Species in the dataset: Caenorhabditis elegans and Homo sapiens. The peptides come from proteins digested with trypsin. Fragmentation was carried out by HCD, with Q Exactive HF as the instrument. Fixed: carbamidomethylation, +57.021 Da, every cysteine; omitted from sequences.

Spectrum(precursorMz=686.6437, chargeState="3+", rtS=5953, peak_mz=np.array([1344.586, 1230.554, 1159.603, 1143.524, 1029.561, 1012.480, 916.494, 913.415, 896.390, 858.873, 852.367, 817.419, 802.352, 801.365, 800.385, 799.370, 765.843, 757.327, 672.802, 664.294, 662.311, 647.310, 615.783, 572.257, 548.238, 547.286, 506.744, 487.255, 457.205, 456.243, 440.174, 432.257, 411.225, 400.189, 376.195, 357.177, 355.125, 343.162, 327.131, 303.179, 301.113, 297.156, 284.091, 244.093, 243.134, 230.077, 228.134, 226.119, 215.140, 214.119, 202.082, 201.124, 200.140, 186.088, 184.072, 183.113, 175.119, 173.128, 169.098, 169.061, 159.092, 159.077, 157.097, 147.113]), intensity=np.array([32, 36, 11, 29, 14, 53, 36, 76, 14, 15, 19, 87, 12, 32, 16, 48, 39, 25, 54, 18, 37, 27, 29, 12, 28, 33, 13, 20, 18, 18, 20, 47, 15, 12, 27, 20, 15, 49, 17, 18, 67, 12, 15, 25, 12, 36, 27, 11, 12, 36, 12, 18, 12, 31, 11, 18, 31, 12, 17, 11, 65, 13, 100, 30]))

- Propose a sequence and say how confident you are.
  GVANDAWNSMVNHDDSARV
Certainty: 0.99

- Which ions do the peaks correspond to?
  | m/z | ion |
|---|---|
| 432.257 | y4 |
| 547.286 | y5 |
| 662.311 | y6 |
| 799.370 | y7 |
| 400.189 | y7++ |
| 913.415 | y8 |
| 1012.480 | y9 |
| 506.744 | y9++ |
| 1143.524 | y10 |
| 1230.554 | y11 |
| 615.783 | y11++ |
| 1344.586 | y12 |
| 672.802 | y12++ |
| 765.843 | y13++ |
| 801.365 | y14++ |
| 858.873 | y15++ |
| 157.097 | b2 |
| 228.134 | b3 |
| 457.205 | b5 |
| 896.390 | y8-NH3 |
| 664.294 | y12-NH3++ |
| 757.327 | y13-NH3++ |
| 440.174 | b5-NH3 |
| 200.140 | a3 |
| 159.077 | internal SA |
| 184.072 | internal NS-H2O |
| 186.088 | internal AN |
| 202.082 | internal NS |
| 214.119 | internal VN |
| 230.077 | internal ND |
| 301.113 | internal AND |
| 159.092 | Imm-W |

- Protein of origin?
  Putative cuticle collagen 80 (col-80, Q09456, Caenorhabditis elegans), residues 47 to 65.